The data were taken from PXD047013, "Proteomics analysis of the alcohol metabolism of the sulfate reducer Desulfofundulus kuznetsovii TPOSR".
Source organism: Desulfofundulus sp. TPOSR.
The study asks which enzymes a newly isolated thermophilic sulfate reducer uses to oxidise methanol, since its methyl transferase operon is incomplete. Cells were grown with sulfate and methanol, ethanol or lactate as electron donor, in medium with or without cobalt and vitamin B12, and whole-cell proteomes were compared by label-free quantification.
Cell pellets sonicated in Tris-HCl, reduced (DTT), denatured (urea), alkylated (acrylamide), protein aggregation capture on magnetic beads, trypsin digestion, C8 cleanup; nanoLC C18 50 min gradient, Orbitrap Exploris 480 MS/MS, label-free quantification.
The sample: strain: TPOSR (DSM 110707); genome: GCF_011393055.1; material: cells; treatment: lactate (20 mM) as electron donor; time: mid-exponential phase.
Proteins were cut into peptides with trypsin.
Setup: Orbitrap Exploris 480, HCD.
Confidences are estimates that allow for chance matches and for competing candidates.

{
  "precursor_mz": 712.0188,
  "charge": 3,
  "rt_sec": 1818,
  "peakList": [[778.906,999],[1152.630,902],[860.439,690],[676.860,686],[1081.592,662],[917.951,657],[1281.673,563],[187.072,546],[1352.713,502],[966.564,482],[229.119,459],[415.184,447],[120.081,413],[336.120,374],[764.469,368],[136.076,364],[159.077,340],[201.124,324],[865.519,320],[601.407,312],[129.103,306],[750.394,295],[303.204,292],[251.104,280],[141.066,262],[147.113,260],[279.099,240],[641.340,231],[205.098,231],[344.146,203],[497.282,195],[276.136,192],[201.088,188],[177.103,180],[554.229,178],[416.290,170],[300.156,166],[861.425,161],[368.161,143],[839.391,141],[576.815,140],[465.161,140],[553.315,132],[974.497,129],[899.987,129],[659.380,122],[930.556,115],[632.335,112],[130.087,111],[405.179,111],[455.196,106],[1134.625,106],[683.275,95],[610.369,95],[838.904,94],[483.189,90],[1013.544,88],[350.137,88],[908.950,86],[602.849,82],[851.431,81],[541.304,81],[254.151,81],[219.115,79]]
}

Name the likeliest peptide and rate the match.
ADIDYGFAEADTTYGKIGVK
Certainty: 0.99

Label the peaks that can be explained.
778.906,y15^2+
1152.630,y11
860.439,y16^2+
676.860,y13^2+
1081.592,y10
917.951,y17^2+
1281.673,y12
187.072,b2
1352.713,y13
966.564,y9
229.119,internal DI
415.184,b4
120.081,imm. F
336.120,internal DYG
764.469,y7
136.076,imm. Y
159.077,a2
201.124,internal DI-CO
865.519,y8
601.407,y6
129.103,y1-H2O
750.394,y14^2+
303.204,y3
251.104,internal DY-CO
147.113,y1
279.099,internal DY
641.340,y12^2+
205.098,internal GF
344.146,internal DID
276.136,internal GFA
201.088,internal AE
177.103,internal GF-CO
416.290,y4
300.156,b3
368.161,internal YGF
576.815,y11^2+
974.497,y18^2+
632.335,y12-H2O^2+
130.087,y1-NH3
405.179,internal GFAE
1134.625,y11-H2O
483.189,internal DYGF
908.950,y17-H2O^2+
851.431,y16-H2O^2+
541.304,y10^2+
219.115,internal FA

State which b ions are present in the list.
b2, b3 and b4.

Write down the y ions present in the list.
y1, y3, y4, y6, y7, y8, y9, y10, y11, y12, y13, y14, y15, y16, y17 and y18.

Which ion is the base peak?
The peak at m/z 778.906 comes from y15^2+, that is, the last 15 residues (GFAEADTTYGKIGVK), charge 2+.